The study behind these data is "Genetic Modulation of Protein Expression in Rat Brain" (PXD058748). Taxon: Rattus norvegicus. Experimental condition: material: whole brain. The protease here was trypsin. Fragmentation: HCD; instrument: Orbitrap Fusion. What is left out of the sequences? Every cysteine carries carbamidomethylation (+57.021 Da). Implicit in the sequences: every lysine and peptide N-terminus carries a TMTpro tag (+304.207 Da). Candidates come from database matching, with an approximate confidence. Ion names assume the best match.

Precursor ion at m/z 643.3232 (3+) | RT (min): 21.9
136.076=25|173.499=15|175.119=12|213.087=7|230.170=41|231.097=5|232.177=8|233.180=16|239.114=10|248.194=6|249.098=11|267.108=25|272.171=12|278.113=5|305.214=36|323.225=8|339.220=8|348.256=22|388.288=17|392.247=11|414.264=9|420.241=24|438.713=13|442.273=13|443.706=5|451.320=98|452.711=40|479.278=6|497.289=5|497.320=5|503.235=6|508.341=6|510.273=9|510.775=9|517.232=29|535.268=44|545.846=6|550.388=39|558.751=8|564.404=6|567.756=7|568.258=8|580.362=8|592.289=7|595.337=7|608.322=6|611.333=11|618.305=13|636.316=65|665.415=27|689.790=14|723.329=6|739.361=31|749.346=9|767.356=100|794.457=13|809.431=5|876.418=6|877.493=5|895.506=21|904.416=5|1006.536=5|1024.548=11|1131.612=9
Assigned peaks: 451.32 -> y1, 550.39 -> y2, 665.42 -> y3, 794.46 -> y4, 895.51 -> y5, 1024.55 -> y6, 420.24 -> b1, 535.27 -> b2, 636.32 -> b3, 767.36 -> b4, 904.42 -> b5, 452.71 -> b5^2, 517.23 -> b6^2, 567.76 -> b7^2, 689.79 -> b9^2, 877.49 -> y5-H2O, 1006.54 -> y6-H2O, 618.31 -> b3-H2O, 749.35 -> b4-H2O, 443.71 -> b5-H2O^2, 558.75 -> b7-H2O^2, 392.25 -> a1, 608.32 -> a3, 739.36 -> a4, 876.42 -> a5, 213.09 -> int ET-H2O, 231.10 -> int ET, 239.11 -> int HE-CO, 249.10 -> int HE-H2O, 267.11 -> int HE, 305.21 -> intact tag, 568.26 -> b7^2 iso1
Leading candidate: DDTMHETEDVK
How sure: high
Theoretical neutral mass: 1926.9490 Da
Mass error: -0.6 ppm
Matched intensity: 68%
Bond coverage: 10 of 10
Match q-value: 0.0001